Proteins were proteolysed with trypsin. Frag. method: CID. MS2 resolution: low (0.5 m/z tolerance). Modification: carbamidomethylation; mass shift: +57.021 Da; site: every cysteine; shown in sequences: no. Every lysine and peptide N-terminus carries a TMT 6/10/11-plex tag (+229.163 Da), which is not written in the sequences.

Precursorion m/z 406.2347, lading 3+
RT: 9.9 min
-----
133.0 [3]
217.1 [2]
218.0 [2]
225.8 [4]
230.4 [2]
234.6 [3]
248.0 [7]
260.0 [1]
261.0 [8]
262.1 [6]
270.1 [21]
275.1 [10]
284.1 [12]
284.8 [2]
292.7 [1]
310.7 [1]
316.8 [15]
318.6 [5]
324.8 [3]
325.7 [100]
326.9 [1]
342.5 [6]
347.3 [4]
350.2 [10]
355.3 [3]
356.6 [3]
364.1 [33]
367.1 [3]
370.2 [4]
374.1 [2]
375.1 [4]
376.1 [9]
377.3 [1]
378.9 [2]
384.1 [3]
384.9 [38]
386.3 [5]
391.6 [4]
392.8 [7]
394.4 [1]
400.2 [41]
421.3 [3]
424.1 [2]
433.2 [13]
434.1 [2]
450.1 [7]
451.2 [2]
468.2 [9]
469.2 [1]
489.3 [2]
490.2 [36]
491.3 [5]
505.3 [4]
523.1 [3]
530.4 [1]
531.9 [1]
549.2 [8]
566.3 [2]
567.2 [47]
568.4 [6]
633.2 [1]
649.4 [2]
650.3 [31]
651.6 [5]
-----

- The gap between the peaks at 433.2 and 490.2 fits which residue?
  That is a gap of 57.0, so it matches glycine (G) (residue mass 57.0).

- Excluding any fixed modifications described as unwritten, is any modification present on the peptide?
  No modification to report.

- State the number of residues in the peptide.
  The peptide has 7 residues.

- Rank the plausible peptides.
  HTVCGGK, 99%

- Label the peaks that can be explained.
  275.1 -> b3-18^2; 284.1 -> b3^2; 325.7 -> y4^2; 364.1 -> b4^2; 367.1 -> b1; 375.1 -> y5^2; 376.1 -> y1; 377.3 -> y1 iso1; 392.8 -> b5^2; 400.2 -> p-18^3; 421.3 -> b6^2; 433.2 -> y2; 434.1 -> y2 iso1; 468.2 -> b2; 469.2 -> b2 iso1; 490.2 -> y3; 491.3 -> y3 iso1; 549.2 -> b3-18; 567.2 -> b3; 568.4 -> b3 iso1; 650.3 -> y4

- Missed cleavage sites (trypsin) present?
  The peptide contains none.

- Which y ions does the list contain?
  y1, y2, y3, y4 and y5.